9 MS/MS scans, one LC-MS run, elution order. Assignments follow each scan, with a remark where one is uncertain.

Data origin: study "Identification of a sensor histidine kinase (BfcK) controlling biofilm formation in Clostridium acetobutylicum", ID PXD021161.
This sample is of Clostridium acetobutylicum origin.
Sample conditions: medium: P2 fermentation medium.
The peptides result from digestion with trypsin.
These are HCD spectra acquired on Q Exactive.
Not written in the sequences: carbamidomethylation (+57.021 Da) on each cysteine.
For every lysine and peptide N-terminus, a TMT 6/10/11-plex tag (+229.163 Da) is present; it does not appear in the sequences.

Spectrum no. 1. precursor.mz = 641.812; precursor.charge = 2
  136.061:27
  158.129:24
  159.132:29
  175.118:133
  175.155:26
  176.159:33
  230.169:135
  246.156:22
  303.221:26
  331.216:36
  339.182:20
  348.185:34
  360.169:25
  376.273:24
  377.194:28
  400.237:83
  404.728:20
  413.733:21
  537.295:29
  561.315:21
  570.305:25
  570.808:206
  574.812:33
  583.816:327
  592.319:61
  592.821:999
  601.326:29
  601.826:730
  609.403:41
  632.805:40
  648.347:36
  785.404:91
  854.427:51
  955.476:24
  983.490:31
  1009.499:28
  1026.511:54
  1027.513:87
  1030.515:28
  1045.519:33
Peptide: TS[Phospho]HSAIMAR
Match probability: 98%
Not ruled out: n/a
Annotation: 175.118 is y1 | 230.169 is whole tag | 246.156 is y2 | 303.221 is a1 | 331.216 is b1 | 348.185 is b5-H3PO4^2+ | 360.169 is y3-NH3 | 377.194 is y3 | 400.237 is b2-H3PO4 | 404.728 is b6-H3PO4^2+ | 537.295 is b3-H3PO4 | 561.315 is y5 | 592.821 is precursor-H3PO4^2+ | 632.805 is precursor-H2O^2+ | 648.347 is y6 | 785.404 is y7 | 854.427 is y8-H3PO4

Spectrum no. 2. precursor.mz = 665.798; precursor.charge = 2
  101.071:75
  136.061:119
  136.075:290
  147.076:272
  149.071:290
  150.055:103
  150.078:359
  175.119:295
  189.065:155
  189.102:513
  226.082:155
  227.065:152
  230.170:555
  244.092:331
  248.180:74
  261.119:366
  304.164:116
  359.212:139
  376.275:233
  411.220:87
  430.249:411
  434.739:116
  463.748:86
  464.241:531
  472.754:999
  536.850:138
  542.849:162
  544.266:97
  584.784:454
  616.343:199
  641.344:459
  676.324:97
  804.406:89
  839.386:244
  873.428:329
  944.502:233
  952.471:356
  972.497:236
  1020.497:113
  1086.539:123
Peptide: EAPNYS[Phospho]VNQ
Match probability: 99%
Not ruled out: n/a
Annotation: 101.071 is imm Q | 136.075 is imm Y | 147.076 is y1 | 230.170 is whole tag | 244.092 is y2-NH3 | 261.119 is y2 | 359.212 is b1 | 430.249 is b2 | 641.344 is b4 | 804.406 is b5 | 873.428 is b6-H3PO4 | 972.497 is b7-H3PO4 | 1086.539 is b8-H3PO4

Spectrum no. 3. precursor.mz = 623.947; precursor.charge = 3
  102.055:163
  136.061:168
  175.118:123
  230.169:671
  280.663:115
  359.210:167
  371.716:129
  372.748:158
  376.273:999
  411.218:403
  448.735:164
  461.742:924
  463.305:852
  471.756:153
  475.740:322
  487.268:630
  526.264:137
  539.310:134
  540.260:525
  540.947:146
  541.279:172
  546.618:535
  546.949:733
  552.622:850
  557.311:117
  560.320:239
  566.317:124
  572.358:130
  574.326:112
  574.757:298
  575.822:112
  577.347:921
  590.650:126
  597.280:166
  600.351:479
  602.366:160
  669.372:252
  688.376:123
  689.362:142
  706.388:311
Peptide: EQLS[Phospho]T[Phospho]SEENSK
Match probability: 35%
Not ruled out: EQLS[Phospho]TS[Phospho]EENSK [30%]; EQLST[Phospho]S[Phospho]EENSK [30%]
The doubt is over which residue is modified.
Annotation for the leading candidate: 102.055 is imm E | 230.169 is whole tag | 280.663 is y3-NH3^2+ | 359.210 is b1 | 376.273 is y1 | 463.305 is y2 | 487.268 is b2 | 560.320 is y3-NH3 | 572.358 is a3 | 577.347 is y3 | 600.351 is b3 | 669.372 is b4-H3PO4 | 688.376 is y4-H2O | 689.362 is y4-NH3 | 706.388 is y4

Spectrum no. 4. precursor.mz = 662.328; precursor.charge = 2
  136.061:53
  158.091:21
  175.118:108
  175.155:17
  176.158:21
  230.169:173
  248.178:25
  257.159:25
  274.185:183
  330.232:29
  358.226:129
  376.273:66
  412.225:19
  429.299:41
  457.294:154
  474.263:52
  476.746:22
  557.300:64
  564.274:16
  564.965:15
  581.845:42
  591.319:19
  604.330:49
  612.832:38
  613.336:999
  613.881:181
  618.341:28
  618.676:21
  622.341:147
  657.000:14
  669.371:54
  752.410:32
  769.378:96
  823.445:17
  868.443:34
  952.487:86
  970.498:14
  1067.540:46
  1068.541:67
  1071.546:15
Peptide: QVPDT[Phospho]AEVR
Match probability: 99%
Not ruled out: n/a
Annotation: 158.091 is y1-NH3 | 175.118 is y1 | 230.169 is whole tag | 257.159 is y2-NH3 | 274.185 is y2 | 330.232 is a1 | 358.226 is b1 | 429.299 is a2 | 457.294 is b2 | 474.263 is y4 | 557.300 is y5-H3PO4 | 613.336 is precursor-H3PO4^2+ | 669.371 is b4 | 752.410 is b5-H3PO4 | 769.378 is y7-H3PO4 | 823.445 is b6-H3PO4 | 868.443 is y8-H3PO4 | 952.487 is b7-H3PO4

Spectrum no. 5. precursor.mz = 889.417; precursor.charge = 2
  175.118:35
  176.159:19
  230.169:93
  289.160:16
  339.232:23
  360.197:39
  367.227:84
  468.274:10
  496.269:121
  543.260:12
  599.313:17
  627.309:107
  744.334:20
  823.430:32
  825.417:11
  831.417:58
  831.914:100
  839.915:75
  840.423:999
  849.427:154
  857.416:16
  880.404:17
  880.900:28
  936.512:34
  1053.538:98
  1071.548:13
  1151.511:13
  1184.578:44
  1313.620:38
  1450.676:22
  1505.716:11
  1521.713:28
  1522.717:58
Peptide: HEMPVISNNS[Phospho]ANR
Match probability: 80%
Not ruled out: HEMPVIS[Phospho]NNSANR [15%]
The doubt is over which residue is modified.
Annotation for the leading candidate: 175.118 is y1 | 230.169 is whole tag | 289.160 is y2 | 339.232 is a1 | 360.197 is y3 | 367.227 is b1 | 468.274 is a2 | 496.269 is b2 | 543.260 is y5-H3PO4 | 599.313 is a3 | 627.309 is b3 | 744.334 is y7-H3PO4 | 823.430 is b5 | 840.423 is precursor-H3PO4^2+ | 857.416 is y8-H3PO4 | 880.404 is precursor-H2O^2+ | 880.900 is precursor-NH3^2+ | 936.512 is b6 | 1053.538 is y10-H3PO4 | 1151.511 is y10 | 1184.578 is y11-H3PO4 | 1313.620 is y12-H3PO4 | 1505.716 is b12-H3PO4

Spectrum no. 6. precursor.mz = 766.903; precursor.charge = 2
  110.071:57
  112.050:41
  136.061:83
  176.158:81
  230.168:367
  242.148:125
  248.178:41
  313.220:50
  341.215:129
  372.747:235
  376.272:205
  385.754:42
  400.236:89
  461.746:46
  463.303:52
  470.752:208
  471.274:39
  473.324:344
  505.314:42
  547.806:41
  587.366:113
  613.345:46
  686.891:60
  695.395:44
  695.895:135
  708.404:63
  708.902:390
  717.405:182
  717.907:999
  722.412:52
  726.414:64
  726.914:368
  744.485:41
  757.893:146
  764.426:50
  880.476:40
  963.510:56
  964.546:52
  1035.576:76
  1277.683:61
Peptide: T[Phospho]SASITEASK
Match probability: 55%
Not ruled out: TS[Phospho]ASITEASK [45%]
The doubt is over which residue is modified.
Annotation for the leading candidate: 230.168 is whole tag | 376.272 is y1 | 400.236 is b2-H3PO4 | 463.303 is y2 | 471.274 is b3-H3PO4 | 717.907 is precursor-H3PO4^2+ | 757.893 is precursor-H2O^2+ | 764.426 is y5 | 964.546 is y7 | 1035.576 is y8

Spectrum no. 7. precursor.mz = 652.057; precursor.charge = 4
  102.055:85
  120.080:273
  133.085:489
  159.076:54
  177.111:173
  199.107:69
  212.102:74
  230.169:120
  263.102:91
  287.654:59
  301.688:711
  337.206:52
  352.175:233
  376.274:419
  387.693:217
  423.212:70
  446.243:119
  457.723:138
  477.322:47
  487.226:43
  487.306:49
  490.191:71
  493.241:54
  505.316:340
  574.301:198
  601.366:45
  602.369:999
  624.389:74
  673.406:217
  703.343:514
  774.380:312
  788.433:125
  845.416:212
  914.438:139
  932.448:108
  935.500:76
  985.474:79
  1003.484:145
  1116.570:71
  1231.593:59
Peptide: SEQEAASALDNTGS[Phospho]FDAPEK
Match probability: 50%
Not ruled out: SEQEAASALDNT[Phospho]GSFDAPEK [50%]
The doubt is over which residue is modified.
Annotation for the leading candidate: 102.055 is imm E | 120.080 is imm F | 159.076 is int(AS) | 230.169 is whole tag | 263.102 is int(FD) | 301.688 is y3^2+ | 337.206 is y4^2+ | 376.274 is y1 | 446.243 is b2 | 487.306 is y2-H2O | 505.316 is y2 | 574.301 is b3 | 602.369 is y3 | 673.406 is y4 | 703.343 is b4 | 774.380 is b5 | 788.433 is y5 | 845.416 is b6 | 914.438 is b7-H2O | 932.448 is b7 | 935.500 is y6 | 985.474 is b8-H2O | 1003.484 is b8 | 1116.570 is b9 | 1231.593 is b10

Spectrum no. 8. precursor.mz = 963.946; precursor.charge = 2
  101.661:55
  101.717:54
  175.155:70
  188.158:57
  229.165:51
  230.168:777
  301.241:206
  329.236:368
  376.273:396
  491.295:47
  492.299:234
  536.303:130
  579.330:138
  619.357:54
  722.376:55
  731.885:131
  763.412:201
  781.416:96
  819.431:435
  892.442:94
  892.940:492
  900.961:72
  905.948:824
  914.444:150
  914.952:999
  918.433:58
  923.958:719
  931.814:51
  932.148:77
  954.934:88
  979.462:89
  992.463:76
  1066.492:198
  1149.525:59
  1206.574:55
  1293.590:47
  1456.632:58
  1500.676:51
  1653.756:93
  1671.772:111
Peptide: VYSTT[Phospho]SCPWCK
Match probability: 65%
Not ruled out: VYST[Phospho]TSCPWCK [25%]; VYSTTS[Phospho]CPWCK [5%]
The doubt is over which residue is modified.
Annotation for the leading candidate: 230.168 is whole tag | 301.241 is a1 | 329.236 is b1 | 376.273 is y1 | 492.299 is b2 | 536.303 is y2 | 579.330 is b3 | 722.376 is y3 | 763.412 is b5-H3PO4 | 819.431 is y4 | 914.952 is precursor-H3PO4^2+ | 954.934 is precursor-H2O^2+ | 979.462 is y5 | 1066.492 is y6 | 1149.525 is y7-H3PO4 | 1500.676 is y10-H3PO4

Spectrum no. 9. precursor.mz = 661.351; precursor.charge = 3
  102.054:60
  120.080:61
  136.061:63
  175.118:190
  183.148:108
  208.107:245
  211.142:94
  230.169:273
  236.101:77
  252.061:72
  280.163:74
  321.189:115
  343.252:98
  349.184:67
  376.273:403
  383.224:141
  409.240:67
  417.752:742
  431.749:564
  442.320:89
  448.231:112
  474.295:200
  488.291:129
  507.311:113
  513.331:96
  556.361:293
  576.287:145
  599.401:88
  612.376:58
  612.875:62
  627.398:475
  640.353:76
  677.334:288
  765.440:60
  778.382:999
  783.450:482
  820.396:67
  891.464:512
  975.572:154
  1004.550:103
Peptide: IVNASS[Phospho]PLITTQCIR
Match probability: 80%
Not ruled out: IVNAS[Phospho]SPLITTQCIR [20%]
The doubt is over which residue is modified.
Annotation for the leading candidate: 175.118 is y1 | 183.148 is int(PL-CO) | 211.142 is int(PL) | 230.169 is whole tag | 343.252 is b1 | 442.320 is b2 | 448.231 is y3 | 556.361 is b3 | 576.287 is y4 | 599.401 is a4 | 627.398 is b4 | 677.334 is y5 | 778.382 is y6 | 783.450 is b6-H3PO4 | 820.396 is y14^2+ | 891.464 is y7 | 1004.550 is y8